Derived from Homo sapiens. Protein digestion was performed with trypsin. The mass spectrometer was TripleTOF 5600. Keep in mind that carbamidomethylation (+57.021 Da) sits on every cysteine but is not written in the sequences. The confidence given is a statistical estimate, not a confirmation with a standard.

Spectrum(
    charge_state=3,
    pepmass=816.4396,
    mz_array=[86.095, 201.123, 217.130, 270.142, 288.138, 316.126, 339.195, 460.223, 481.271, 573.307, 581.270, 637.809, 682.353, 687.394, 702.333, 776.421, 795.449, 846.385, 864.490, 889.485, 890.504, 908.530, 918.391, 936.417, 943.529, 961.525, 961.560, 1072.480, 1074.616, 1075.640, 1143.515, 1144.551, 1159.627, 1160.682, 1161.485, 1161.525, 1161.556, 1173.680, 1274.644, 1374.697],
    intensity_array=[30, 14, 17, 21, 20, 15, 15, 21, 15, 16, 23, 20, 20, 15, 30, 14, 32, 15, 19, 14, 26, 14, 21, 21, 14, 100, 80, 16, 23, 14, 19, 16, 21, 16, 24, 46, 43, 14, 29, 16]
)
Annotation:
y8	864.490
y9	961.525
y9²⁺	481.271
y10	1074.616
y11	1173.680
y21²⁺	1159.627
b2	316.126
b7	936.417
b10	1161.525
b10²⁺	581.270
b11²⁺	637.809
y9-H2O	943.529
b7-H2O	918.391
b9-H2O	1072.480
b10-H2O	1143.515
a2	288.138
PFSGA internal	460.223
PFSGAL internal	573.307
L/I immonium	86.095
Suggested sequence: EWVDKYDPGALVIPFSGALELK
Probability: 0.90
Modifications: none; Calculated mass: 2446.2784 Da; Precursor error: +7.6 ppm; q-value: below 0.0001; From protein: Obg-like ATPase 1 (OLA1, Q9NTK5); Location: 249-270; Species: Homo sapiens